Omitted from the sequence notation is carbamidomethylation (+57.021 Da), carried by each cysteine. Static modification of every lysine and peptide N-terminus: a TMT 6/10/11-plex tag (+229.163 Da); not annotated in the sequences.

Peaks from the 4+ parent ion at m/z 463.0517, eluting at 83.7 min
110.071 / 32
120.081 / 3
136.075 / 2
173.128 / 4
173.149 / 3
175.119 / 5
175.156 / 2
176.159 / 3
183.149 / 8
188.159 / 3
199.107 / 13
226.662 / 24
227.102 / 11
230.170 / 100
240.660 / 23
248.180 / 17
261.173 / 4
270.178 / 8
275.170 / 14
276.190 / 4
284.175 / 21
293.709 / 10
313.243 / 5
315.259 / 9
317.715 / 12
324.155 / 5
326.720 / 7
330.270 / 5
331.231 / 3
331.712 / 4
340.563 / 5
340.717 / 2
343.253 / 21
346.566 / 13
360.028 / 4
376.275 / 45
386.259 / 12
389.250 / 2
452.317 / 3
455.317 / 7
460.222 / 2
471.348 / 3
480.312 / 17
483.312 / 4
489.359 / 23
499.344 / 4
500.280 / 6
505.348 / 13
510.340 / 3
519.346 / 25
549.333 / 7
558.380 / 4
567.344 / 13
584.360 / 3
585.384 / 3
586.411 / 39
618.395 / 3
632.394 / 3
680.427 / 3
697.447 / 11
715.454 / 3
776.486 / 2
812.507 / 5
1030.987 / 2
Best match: LHSLKPEPLK
Confidence: 0.99
Modifications: only the fixed ones | Calculated mass: 1848.1805 Da | Intensity explained: 73% | Bonds covered: 9 of 9 | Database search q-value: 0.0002
Labelled peaks:
  230.170 tag ion
  376.275 y1
  586.411 y3
  110.071 imm. H
  519.346 b5++
  240.660 b2++
  489.359 y2
  343.253 b1
  284.175 b3++
  480.312 b2
  275.170 b3-H2O++
  567.344 b3
  199.107 internal PE-CO
  346.566 b5+++
  697.447 y4-H2O
  227.102 internal PE
  293.709 y3++
  315.259 a1
  549.333 b3-H2O
  455.317 internal KP
  812.507 y5
  324.155 internal PEP
  558.380 internal SLK
  331.712 b4-H2O++
  471.348 y2-H2O
  452.317 a2
  585.384 y6++
  632.394 b7++
  680.427 b4
  715.454 y4
  510.340 b5-H2O++
  584.360 internal KPE
  340.717 b4++

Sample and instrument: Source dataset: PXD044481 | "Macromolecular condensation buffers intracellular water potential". Species of origin: Mus musculus. Conditions of this sample: material: primary lung fibroblasts; tmt channels: control, hypoosmotic, hyperosmotic, low temperature, high temperature (duplicates) mixed in one run. The peptides come from proteins digested with trypsin. The peptide ions were fragmented by HCD; the mass spectrometer was Q Exactive.